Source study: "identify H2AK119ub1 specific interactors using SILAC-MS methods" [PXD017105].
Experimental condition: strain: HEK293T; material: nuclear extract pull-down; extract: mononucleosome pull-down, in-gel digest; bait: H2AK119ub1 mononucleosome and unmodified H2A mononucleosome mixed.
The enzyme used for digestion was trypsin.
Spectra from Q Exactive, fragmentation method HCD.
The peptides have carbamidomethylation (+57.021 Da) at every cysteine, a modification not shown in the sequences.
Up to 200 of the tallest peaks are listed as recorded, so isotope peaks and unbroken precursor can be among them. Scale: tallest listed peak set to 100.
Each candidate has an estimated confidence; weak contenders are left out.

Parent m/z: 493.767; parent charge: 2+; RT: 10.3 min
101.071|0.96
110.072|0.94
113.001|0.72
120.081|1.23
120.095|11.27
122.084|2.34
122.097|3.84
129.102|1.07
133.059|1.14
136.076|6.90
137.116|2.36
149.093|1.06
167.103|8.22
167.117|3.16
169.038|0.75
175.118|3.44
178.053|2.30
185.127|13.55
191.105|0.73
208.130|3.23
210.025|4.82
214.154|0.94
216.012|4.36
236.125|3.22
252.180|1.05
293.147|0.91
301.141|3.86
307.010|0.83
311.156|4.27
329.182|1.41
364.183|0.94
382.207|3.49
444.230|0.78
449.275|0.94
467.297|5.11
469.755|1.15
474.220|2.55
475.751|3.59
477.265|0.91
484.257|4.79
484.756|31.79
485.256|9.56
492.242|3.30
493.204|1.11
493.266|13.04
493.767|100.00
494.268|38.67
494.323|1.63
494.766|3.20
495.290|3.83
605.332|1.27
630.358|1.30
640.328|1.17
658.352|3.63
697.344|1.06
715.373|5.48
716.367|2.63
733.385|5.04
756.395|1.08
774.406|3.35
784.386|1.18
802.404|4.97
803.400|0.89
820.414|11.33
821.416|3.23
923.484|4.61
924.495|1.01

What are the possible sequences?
{"R[Label:13C(6)15N(4)]SQIYGSR[Label:13C(6)15N(4)]": "99%"}

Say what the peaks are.
185.127 -> y1; 329.182 -> y3; 605.332 -> y5; 733.385 -> y6; 820.414 -> y7; 382.207 -> b3; 658.352 -> b5; 715.373 -> b6; 802.404 -> b7; 167.117 -> y1-H2O; 716.367 -> y6-NH3; 784.386 -> b7-H2O; 630.358 -> a5; 774.406 -> a7; 484.756 -> p-H2O^2+; 493.767 -> p^2+; 492.242 -> internal SQIY; 101.071 -> immonium Q; 136.076 -> immonium Y; 485.256 -> p-H2O^2+ isotope; 494.268 -> p^2+ isotope; 494.766 -> p^2+ 2nd isotope; 803.400 -> b7 isotope; 821.416 -> y7 isotope